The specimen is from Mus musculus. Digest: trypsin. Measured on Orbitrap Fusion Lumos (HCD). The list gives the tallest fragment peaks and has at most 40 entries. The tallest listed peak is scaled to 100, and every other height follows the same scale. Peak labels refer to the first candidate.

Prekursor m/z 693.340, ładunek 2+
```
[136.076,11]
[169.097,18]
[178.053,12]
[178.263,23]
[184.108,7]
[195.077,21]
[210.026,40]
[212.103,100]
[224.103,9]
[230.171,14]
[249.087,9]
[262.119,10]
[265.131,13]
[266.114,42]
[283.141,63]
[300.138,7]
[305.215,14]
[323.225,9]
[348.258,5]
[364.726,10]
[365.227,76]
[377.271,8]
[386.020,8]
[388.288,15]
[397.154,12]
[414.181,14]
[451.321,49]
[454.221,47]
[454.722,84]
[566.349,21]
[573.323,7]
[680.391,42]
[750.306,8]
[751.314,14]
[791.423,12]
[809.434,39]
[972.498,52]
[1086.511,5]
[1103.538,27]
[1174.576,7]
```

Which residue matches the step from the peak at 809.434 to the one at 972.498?
They sit 163.064 apart, and that matches tyrosine (Y) (residue mass 163.063).

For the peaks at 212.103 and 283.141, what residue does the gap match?
The gap amounts to 71.038; the matching residue is alanine (A) at residue mass 71.037.

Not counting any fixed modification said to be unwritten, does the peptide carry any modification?
Yes, a TMTpro tag on K9.

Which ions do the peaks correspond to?
136.08 = immonium Y, 169.10 = int PA, 184.11 = a2, 195.08 = b2-NH3, 212.10 = b2, 265.13 = b3-H2O, 266.11 = b3-NH3, 283.14 = b3, 300.14 = int PAM, 305.22 = whole tag, 397.15 = b4-NH3, 414.18 = b4, 451.32 = y1, 566.35 = y2, 680.39 = y3, 791.42 = y4-H2O, 809.43 = y4, 972.50 = y5, 1086.51 = y6-NH3, 1103.54 = y6, 1174.58 = y7

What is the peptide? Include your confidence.
  NPAMYENDK(+304.21) - confident, 99%